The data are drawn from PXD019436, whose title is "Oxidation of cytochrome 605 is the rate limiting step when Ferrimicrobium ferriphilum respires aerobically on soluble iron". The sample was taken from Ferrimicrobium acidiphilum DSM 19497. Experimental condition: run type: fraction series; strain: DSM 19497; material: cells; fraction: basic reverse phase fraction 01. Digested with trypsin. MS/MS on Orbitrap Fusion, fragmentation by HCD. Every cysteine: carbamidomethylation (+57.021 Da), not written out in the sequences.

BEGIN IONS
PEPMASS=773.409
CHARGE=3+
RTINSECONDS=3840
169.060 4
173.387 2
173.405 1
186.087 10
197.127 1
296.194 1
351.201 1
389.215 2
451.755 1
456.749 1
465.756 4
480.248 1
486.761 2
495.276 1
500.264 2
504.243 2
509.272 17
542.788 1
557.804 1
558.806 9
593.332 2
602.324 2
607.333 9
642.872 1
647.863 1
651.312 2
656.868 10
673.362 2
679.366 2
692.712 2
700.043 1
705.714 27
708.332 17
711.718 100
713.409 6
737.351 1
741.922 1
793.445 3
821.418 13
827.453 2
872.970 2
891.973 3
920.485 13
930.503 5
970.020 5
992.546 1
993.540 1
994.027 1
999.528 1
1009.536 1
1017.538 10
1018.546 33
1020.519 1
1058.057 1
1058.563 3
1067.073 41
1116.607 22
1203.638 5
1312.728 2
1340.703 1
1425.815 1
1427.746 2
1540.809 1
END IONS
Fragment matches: 389.215: y3, 504.243: y4, 651.312: y5, 708.332: y6, 821.418: y7, 920.485: y8, 1116.607: y10, 558.806: y10^2, 1203.638: y11, 602.324: y11^2, 1340.703: y12, 1540.809: y14, 827.453: y15^2, 891.973: y16^2, 970.020: y18^2, 1018.546: y19^2, 679.366: y19^3, 1067.073: y20^2, 711.718: y20^3, 186.087: b2, 1009.536: y19-H2O^2, 1058.563: y20-NH3^2, 169.060: b2-NH3, 197.127: int PV, 351.201: int PPGV, 480.248: int PPGVE, 593.332: int PPGVEI
Matches:
1. ANPPGVEILSHSPVVIGFDNQK, firm, 99%
PTMs: none; Share of listed intensity explained: 70%; Protein match: N,N-dimethylformamidase beta subunit-like C-terminal domain-containing protein (FEAC_25180, A0A0D8FRJ6); Position in protein: 446-467